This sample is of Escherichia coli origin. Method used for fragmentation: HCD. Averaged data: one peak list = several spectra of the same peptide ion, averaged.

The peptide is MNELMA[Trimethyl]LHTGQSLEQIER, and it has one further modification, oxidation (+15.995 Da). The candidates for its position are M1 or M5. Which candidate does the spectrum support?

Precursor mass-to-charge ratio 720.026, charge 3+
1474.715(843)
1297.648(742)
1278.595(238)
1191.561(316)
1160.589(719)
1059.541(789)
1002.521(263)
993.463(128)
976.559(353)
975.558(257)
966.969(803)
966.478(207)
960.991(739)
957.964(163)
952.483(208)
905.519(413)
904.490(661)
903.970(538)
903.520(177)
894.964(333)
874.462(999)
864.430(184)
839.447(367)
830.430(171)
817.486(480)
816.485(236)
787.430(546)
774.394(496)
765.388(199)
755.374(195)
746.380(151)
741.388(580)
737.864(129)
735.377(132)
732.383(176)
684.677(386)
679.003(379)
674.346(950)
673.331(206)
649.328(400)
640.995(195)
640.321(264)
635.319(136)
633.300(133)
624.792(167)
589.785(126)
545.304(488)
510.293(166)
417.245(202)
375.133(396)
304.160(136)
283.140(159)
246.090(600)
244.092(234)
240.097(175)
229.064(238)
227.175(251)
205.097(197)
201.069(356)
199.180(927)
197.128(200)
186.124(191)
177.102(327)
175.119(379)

M5 accounts for b(2) at 246.090 and b(3) at 375.133, which M1 cannot do. Result: site M5, MNELM[Oxidation]A[Trimethyl]LHTGQSLEQIER.

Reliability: 99%
Peak assignments:
* 874.46 = y(7)
* 674.35 = y(5)
* 1059.54 = y(9)
* 1297.65 = y(11)
* 1160.59 = y(10)
* 246.09 = b(2)
* 787.43 = y(6)
* 545.30 = y(4)
* 649.33 = y(11)++
* 375.13 = b(3)
* 175.12 = y(1)
* 640.32 = y(11)-H2O++
* 1002.52 = y(8)
* 229.06 = b(2)-NH3
* 417.25 = y(3)
* 304.16 = y(2)